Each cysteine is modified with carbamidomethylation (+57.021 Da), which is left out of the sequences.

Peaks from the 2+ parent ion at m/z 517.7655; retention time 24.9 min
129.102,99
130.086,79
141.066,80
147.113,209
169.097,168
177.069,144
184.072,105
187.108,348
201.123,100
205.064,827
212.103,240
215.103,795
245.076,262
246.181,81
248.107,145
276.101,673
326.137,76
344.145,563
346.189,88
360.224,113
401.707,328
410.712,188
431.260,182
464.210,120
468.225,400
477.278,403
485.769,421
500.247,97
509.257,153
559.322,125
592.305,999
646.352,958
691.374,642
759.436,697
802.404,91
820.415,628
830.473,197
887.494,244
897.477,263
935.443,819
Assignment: M(+15.99)GAISQANVK (highly likely)
Formula: C42H75N13O15S; Monoisotopic mass: 1033.5226 Da; Precursor mass error: -6.0 ppm; Share of listed intensity explained: 43%; From protein: transketolase (RvY_05085-1, A0A1D1V0K1); Position in protein: 413-422; Organism: Ramazzottius varieornatus; Observed mass: 1033.516 Da
Identified fragments:
129.102,99 (y1-H2O+)
130.086,79 (y1-NH3+)
141.066,80 (b2-CH4SO+)
147.113,209 (y1+)
169.097,168 (none)
177.069,144 (a2+)
184.072,105 (none)
187.108,348 (none)
201.123,100 (none)
205.064,827 (b2+)
212.103,240 (b3-CH4SO+)
215.103,795 (none)
245.076,262 (none)
246.181,81 (y2+)
248.107,145 (a3+)
276.101,673 (b3+)
326.137,76 (none)
344.145,563 (none)
346.189,88 (none)
360.224,113 (y3+)
401.707,328 (none)
410.712,188 (none)
431.260,182 (y4+)
464.210,120 (none)
468.225,400 (none)
477.278,403 (none)
485.769,421 (parent-CH4SO++)
500.247,97 (none)
509.257,153 (parent-NH3++)
559.322,125 (y5+)
592.305,999 (none)
646.352,958 (y6+)
691.374,642 (none)
759.436,697 (y7+)
802.404,91 (none)
820.415,628 (none)
830.473,197 (y8+)
887.494,244 (y9+)
897.477,263 (none)
935.443,819 (none)

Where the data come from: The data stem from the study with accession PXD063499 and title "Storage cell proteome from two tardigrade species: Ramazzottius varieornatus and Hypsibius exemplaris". Organisms in this study: Ramazzottius varieornatus and Hypsibius exemplaris. Storage cells from 100 starved adults per replicate isolated in HBSS, filtered (35 µm), processed with iST kit (lysis, trypsin digestion); nanoLC C18 120 min gradient, Orbitrap Exploris 480 with FAIMS (CV -45/-60), DDA HCD. The sample: material: storage cells; treatment: starved 48 h. The digest was prepared with trypsin. The measurements used Orbitrap Exploris 480 as the mass spectrometer and HCD for fragmentation.